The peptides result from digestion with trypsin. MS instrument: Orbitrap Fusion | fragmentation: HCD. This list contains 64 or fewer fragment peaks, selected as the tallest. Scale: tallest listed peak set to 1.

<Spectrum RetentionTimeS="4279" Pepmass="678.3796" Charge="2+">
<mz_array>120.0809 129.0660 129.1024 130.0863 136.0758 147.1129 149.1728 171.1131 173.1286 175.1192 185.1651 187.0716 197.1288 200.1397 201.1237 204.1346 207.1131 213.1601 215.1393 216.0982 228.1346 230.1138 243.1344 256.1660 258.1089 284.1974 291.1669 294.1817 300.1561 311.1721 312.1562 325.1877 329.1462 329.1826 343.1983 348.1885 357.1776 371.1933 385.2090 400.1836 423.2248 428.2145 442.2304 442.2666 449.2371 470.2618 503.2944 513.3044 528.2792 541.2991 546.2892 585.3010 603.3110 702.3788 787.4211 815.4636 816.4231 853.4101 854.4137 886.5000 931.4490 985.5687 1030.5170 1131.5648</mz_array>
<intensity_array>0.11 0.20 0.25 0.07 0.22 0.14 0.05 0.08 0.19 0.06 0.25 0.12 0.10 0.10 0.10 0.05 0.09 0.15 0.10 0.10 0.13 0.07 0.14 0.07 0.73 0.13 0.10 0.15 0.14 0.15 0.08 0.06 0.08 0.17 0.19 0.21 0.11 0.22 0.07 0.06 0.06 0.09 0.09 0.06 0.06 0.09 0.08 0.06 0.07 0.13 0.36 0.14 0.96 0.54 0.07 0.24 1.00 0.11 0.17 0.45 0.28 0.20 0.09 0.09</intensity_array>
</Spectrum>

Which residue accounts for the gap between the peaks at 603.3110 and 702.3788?
The gap comes to 99.0678. The residue that fits is valine (V), residue mass 99.0684.

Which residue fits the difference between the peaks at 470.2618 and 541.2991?
Taking the difference yields 71.0373, in agreement with alanine (A), residue mass 71.0371.

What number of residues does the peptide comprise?
The peptide is 15 residues long.

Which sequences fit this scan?
1. AGEIVAIVGPTGSGK (0.99)

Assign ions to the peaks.
- y1, 147.1129
- y2, 204.1346
- y3, 291.1669
- y4, 348.1885
- y5, 449.2371
- y6, 546.2892
- y7, 603.3110
- y8, 702.3788
- y9, 815.4636
- y10, 886.5000
- y11, 985.5687
- b2, 129.0660
- b3, 258.1089
- b4, 371.1933
- b5, 470.2618
- b6, 541.2991
- y1-H2O, 129.1024
- y1-NH3, 130.0863
- y6-H2O, 528.2792
- y7-H2O, 585.3010
- a3, 230.1138
- a4, 343.1983
- a5, 442.2666
- a6, 513.3044
- internal VA, 171.1131
- internal IV-CO, 185.1651
- internal GE, 187.0716
- internal IV, 213.1601
- internal EI-CO, 215.1393
- internal EI, 243.1344
- internal IVA, 284.1974
- internal GEI, 300.1561
- internal PTGSG, 400.1836

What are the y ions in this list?
y1, y2, y3, y4, y5, y6, y7, y8, y9, y10 and y11.

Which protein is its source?
ABC transporter, ATP-binding protein (HMPREF0397_1694, D5REQ9), residues 51 to 65.